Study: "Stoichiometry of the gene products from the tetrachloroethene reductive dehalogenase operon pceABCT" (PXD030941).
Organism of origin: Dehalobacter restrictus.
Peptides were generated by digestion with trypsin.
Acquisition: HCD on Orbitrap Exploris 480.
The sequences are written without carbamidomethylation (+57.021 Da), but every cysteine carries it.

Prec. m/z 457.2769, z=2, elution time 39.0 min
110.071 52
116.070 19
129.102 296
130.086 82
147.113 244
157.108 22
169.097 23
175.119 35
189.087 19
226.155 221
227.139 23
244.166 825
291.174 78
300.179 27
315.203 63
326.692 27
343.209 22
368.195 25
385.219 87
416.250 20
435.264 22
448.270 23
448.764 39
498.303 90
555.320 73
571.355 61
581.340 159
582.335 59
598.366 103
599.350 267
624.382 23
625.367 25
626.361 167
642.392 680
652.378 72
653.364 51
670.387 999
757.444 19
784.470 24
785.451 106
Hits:
* RVEITAPK | 0.99
Molecular formula: C40H72N12O12
Source protein: Flagellar motor switch phosphatase FliY (fliY, A0A857DLH7)
Organism: Dehalobacter restrictus
Neutral mass: 912.539 Da
Residues the ladder does not order: V2-E3
Explained peaks: {"y1-H2O": 129.102, "y1-NH3": 130.086, "y1": 147.113, "internal AP": 169.097, "y2-H2O": 226.155, "y2-NH3": 227.139, "y2": 244.166, "b5-H2O++": 291.174, "b5++": 300.179, "y3": 315.203, "b6-H2O++": 326.692, "b3-NH3": 368.195, "b3": 385.219, "y4": 416.250, "precursor-H2O++": 448.270, "precursor-NH3++": 448.764, "b4": 498.303, "a5": 571.355, "b5-H2O": 581.340, "b5": 599.350, "a6": 642.392, "b6-H2O": 652.378, "b6-NH3": 653.364, "b6": 670.387, "y7": 757.444}